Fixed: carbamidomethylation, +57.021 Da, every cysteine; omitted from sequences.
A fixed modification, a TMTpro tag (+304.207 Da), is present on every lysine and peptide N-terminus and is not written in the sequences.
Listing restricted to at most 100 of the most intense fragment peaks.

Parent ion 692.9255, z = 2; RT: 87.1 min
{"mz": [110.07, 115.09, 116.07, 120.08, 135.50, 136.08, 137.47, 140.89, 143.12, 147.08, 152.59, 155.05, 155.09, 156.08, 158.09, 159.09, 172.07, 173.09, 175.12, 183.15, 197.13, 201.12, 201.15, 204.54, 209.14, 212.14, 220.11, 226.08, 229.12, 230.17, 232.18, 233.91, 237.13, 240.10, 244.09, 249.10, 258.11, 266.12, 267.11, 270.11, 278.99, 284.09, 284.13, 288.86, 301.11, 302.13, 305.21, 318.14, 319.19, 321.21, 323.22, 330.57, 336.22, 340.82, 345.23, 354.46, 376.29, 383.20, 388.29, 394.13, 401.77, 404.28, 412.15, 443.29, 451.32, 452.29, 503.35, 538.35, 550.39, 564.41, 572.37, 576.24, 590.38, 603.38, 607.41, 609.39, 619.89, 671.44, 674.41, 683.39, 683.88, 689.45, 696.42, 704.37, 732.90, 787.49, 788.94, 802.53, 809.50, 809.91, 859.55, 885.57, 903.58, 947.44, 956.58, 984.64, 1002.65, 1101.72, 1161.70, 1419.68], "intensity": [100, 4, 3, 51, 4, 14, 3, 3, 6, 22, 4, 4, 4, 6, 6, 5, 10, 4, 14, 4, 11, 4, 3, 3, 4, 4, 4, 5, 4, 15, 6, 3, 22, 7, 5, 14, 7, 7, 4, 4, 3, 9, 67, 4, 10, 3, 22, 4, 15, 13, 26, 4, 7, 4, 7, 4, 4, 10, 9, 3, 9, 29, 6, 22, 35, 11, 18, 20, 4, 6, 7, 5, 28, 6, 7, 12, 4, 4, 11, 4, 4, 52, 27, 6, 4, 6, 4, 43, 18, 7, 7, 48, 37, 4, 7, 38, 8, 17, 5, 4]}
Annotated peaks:
147.08	y1 +Q
284.13	y2 +H
383.20	y3 +V
404.28	b1 +V
503.35	b2 +V
590.38	b3 +S
689.45	b4 +V
802.53	b5 +L
903.58	b6 +T
1002.65	b7 +V
1101.72	b8 +V
619.89	b9++ +H
266.12	y2-H2O
267.11	y2-NH3
572.37	b3-H2O
671.44	b4-H2O
885.57	b6-H2O
984.64	b7-H2O
376.29	a1
201.12	internal TV
209.14	internal VH-CO
237.13	internal VH
110.07	imm H
305.21	whole tag
Rank 1: VVSVLTVVHQ (confidence 99%)
Modified residues: only the fixed ones
Calculated monoisotopic mass: 1383.8410 Da
Cleavages seen: 9 of 9
Protein match: Immunoglobulin heavy constant gamma 2 (IGHG2, P01859)
Species: Homo sapiens
Precursor neutral mass: 1383.836 Da
Stretches of unproven order: none

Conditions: The sample under study is from Homo sapiens. Protease for the digest: trypsin. Peptides were fragmented with HCD and the spectra were recorded on Orbitrap Exploris 480.